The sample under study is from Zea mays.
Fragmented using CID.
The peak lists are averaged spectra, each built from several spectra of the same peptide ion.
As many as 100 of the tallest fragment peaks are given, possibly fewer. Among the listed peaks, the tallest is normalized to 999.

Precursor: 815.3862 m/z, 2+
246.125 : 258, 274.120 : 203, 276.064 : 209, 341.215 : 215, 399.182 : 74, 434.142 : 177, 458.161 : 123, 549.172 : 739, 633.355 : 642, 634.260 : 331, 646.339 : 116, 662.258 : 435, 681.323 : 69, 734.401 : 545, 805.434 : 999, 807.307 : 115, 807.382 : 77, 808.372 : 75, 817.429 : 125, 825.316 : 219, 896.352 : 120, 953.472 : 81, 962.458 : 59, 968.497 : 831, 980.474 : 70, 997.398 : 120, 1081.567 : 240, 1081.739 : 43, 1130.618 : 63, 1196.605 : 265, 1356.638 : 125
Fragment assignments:
- 633.355: y5
- 734.401: y6 +T
- 805.434: y7 +A
- 968.497: y8 +Y
- 1081.567: y9 +L
- 1196.605: y10 +D
- 1356.638: y11 +C(+57.02)
- 274.120: b2 +C(+57.02)L
- 434.142: b3 +C(+57.02)
- 549.172: b4 +D
- 662.258: b5 +L
- 825.316: b6 +Y
- 896.352: b7 +A
- 997.398: b8 +T
- 807.307: b6-H2O
- 246.125: a2
- 634.260: a5
- 276.064: internal-C(+57.02)D
- 399.182: internal-ATPE
Shortlist:
1) C(+57.02)LC(+57.02)DLYATPEIFK: 99%
Chemical formula: C73H112N16O22S2
Calculated mass: 1628.7579 Da
Share of listed intensity explained: 86%
Cleavages seen: 7 of 12
Residues the ladder does not order: C1-L2, P9-K13